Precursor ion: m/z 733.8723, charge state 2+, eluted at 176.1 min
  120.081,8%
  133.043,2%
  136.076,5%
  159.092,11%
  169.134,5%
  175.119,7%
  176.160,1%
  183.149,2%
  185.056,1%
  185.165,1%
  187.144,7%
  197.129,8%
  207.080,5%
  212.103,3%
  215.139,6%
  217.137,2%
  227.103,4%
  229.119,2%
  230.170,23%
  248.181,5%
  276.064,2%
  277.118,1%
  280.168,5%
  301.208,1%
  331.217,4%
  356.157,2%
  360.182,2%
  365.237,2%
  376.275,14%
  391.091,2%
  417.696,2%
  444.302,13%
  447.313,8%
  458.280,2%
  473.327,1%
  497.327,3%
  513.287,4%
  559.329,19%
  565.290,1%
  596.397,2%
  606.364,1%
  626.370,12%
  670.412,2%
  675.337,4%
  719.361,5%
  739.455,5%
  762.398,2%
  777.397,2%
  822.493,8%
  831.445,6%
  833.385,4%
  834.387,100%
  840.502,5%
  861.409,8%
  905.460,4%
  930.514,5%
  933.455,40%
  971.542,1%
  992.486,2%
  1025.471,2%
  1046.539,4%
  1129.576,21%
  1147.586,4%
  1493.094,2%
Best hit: [+229.1629]-TIDC[+57.0215]DVITLMG - near certain, 99%
Modifications: a TMT 6/10/11-plex tag on the N-terminus and carbamidomethylation on C4; Precursor mass error: -4.0 ppm; Backbone bonds with an ion: 9 of 10; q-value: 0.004; Protein match: BSD domain-containing protein 1 (BSDC1, Q9NW68); Protein positions: 96-106; Species: Homo sapiens; Neutral mass: 1465.730 Da; Specificity: one end was not made by the enzyme; Residues the ladder does not order: M10-G11
Explained peaks: 834.387 b5, 933.455 b6, 230.170 tag ion, 1129.576 b8-H2O, 559.329 b3, 444.302 b2, 197.129 int IT-H2O, 187.144 int IT-CO, 215.139 int IT, 207.080 y2, 719.361 b4, 1046.539 b7, 1147.586 b8, 331.217 b1, 905.460 a6, 133.043 imm C(cam), 391.091 int DC[+57.0215]D, 276.064 int DC[+57.0215], 229.119 int ID

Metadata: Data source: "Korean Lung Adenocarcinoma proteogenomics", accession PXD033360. The analysed material came from Homo sapiens. Enzymatic digestion was performed using trypsin. Tandem mass spectra were obtained on Q Exactive by means of HCD fragmentation.